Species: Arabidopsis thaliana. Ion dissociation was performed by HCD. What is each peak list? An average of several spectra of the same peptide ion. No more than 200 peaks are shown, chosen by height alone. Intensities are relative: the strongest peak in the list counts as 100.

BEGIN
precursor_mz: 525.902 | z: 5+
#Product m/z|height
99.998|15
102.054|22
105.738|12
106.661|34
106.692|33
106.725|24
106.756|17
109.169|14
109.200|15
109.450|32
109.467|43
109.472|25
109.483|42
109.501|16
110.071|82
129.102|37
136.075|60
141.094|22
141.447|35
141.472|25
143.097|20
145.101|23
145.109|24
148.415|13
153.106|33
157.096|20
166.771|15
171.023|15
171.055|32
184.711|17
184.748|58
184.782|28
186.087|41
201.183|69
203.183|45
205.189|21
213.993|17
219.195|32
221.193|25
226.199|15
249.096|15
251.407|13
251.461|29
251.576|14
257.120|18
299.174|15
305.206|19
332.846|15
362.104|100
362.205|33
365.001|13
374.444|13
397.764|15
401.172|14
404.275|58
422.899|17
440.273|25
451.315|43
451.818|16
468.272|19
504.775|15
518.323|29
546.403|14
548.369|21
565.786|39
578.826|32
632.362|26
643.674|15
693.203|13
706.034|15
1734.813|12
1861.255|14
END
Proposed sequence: [+304.2054]-VNNAGVANALIQHEWRPK[+304.2054], 0.90
Modifications: an iTRAQ 8-plex tag on the N-terminus and an iTRAQ 8-plex tag on K18 | Theoretical neutral mass: 2624.4761 Da | Intensity explained: 17% | Bonds covered: 6 of 17 | Source protein: Mitochondrial outer membrane protein porin 3 (VDAC3, Q9SMX3) | Position in protein: 229-246 | Taxon: Arabidopsis thaliana | Order taken from the database: A4-Q12, H13-R16
Labelled peaks: {"451.315": "y1+", "548.369": "y2+", "578.826": "y6++", "404.275": "b1+", "518.323": "b2+", "632.362": "b3+", "102.054": "imm(E)", "110.071": "imm(H)", "305.206": "cleaved tag"}